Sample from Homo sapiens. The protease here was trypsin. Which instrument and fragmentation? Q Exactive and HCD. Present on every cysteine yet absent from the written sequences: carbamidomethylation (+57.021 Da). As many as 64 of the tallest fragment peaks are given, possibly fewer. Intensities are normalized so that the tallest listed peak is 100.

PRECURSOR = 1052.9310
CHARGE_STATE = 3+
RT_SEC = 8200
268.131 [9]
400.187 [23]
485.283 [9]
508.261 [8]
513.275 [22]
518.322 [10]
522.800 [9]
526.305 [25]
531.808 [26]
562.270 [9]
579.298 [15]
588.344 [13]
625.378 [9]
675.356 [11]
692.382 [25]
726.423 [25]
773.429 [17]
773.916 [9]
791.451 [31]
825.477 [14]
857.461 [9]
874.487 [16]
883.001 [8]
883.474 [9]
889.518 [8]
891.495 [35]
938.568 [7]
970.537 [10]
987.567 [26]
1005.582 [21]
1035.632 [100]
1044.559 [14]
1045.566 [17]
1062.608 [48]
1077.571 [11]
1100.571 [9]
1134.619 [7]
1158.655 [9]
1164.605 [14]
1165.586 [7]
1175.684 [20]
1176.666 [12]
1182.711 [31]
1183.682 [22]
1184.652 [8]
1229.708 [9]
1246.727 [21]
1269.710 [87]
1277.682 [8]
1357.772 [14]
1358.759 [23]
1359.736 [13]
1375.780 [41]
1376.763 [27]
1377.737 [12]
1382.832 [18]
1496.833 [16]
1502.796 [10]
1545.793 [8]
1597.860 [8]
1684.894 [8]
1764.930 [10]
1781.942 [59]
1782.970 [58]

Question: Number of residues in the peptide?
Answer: Peptide length = 29 residues.

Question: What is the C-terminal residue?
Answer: Lysine, symbol K.

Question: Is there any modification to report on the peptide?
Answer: No modification to report.

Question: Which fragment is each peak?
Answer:
ion	m/z
y4	526.305
y5 +V	625.378
y6 +T	726.423
y7 +V	825.477
y8 +L	938.568
y9 +P	1035.632
y9^2	518.322
y10 +F	1182.711
y11 +S	1269.710
y12 +I	1382.832
y13 +N	1496.833
y15 +ST	1684.894
y16^2 +P	891.495
y22^2	1183.682
b4	508.261
b5 +A	579.298
b6 +I	692.382
b7 +V	791.451
b9 +TL	1005.582
b10 +G	1062.608
b10^2	531.808
b11 +L	1175.684
b11^2	588.344
b12 +A	1246.727
b13 +E	1375.780
y16-17	1764.930
y16-17^2	883.001
b5-17	562.270
b6-17	675.356
b7-18	773.429
b8-18	874.487
b9-18	987.567
b10-17	1045.566
b10-18^2	522.800
b11-17	1158.655
b12-17	1229.708
b13-18	1357.772
b13-17	1358.759
internal-PSTN	400.187
internal-PSTNI	513.275

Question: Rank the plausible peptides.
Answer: QLHEAIVTLGLAEPSTNISFPLVTVHLEK
Conf.: very strong, 99%
Close rivals: none